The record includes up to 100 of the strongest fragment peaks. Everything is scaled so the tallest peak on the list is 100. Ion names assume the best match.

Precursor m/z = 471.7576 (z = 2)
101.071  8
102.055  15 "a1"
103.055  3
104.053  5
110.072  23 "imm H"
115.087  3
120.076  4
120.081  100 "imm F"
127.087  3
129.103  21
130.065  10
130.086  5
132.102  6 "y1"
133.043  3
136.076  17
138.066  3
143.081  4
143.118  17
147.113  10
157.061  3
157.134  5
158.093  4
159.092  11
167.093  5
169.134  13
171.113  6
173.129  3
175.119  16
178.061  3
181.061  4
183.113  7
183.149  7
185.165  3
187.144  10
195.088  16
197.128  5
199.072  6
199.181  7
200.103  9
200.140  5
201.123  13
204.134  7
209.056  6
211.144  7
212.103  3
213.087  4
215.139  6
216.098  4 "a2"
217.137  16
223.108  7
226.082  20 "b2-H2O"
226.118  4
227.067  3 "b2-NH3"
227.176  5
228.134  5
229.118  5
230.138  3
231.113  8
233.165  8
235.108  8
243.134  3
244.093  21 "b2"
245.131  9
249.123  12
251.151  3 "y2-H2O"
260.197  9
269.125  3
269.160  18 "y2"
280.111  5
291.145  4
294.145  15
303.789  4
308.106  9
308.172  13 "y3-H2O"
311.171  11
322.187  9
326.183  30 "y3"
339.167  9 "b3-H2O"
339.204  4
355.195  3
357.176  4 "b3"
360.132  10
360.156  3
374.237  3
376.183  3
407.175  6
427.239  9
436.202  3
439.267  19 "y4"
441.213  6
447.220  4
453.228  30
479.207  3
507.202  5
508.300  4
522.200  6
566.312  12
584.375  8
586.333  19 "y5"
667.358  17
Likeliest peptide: ENIFLGHL
ID confidence: 99%
Chemical formula: C44H67N11O12 | Calculated monoisotopic mass: 941.4971 Da | Share of listed intensity explained: 33% | Precursor neutral mass: 941.501 Da

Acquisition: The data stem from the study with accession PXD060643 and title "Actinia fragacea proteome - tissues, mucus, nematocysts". This one is from Actinia fragacea. Sample details: extract: SDT buffer protein extract, trypsin digest. enzyme=trypsin. The instrument in this experiment was Q Exactive HF; ions were fragmented by HCD.